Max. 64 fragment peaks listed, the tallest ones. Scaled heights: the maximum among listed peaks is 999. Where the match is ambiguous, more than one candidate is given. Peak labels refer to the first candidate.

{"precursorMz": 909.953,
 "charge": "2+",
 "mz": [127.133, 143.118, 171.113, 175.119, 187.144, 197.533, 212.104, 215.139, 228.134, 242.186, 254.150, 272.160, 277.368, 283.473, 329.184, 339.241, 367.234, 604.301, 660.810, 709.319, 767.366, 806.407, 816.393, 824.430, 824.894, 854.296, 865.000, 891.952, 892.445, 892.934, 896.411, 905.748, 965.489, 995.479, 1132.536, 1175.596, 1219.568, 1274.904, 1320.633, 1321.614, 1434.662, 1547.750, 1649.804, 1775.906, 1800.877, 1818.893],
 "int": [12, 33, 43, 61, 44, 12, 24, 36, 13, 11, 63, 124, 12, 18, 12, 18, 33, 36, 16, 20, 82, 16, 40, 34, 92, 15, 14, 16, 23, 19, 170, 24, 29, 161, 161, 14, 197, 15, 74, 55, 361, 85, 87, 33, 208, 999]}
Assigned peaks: 175.119 = y1 +R, 604.301 = y5, 767.366 = y6 +Y, 896.411 = y7 +E, 995.479 = y8 +V, 1132.536 = y9 +H, 1219.568 = y10 +S, 660.810 = y11^2+ +T, 1434.662 = y12 +N, 1547.750 = y13 +I, 824.894 = y14^2+ +T, 171.113 = b2 +GI, 272.160 = b3 +T, 824.430 = b8, 709.319 = y12-NH3^2+, 816.393 = y14-NH3^2+, 254.150 = b3-H2O, 367.234 = b4-H2O, 806.407 = b8-H2O, 143.118 = a2, 1818.893 = parent, 187.144 = int(IT-CO), 215.139 = int(IT), 228.134 = int(IN), 329.184 = int(TIN)
Top hit: GITINTSHVEYD[+57.0215]SAVR
Confidence in the match: more likely than not, 70%
Other contenders: none
Precursor neutral mass: 1817.891 Da

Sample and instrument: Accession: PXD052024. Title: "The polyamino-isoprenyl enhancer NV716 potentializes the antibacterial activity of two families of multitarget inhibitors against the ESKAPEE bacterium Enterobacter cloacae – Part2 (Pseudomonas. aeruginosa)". Organism(s): Pseudomonas aeruginosa BWHPSA046. Proteins were cut into peptides with trypsin. Measurements were performed with Q Exactive Plus as the instrument. Processing: isotope clusters collapsed and converted to charge 1; other peaks left as measured.